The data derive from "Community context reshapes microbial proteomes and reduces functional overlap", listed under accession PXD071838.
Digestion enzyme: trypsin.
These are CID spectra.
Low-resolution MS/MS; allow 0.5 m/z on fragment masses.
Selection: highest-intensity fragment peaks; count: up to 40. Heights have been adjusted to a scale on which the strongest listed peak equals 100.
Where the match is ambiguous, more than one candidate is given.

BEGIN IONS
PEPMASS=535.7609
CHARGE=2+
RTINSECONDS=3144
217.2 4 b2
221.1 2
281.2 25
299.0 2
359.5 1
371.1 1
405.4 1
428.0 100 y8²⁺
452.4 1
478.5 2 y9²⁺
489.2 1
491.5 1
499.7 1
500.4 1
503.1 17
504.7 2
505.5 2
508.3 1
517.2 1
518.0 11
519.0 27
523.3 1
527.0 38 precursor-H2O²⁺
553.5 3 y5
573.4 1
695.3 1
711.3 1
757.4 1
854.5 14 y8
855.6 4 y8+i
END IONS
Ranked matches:
* DTPGFTFGTK 0.99
Monoisotopic mass: 1069.5080 Da
Precursor mass error: -0.7 ppm
Intensity explained: 61%
Bonds covered: 3 of 9
Observed mass: 1069.507 Da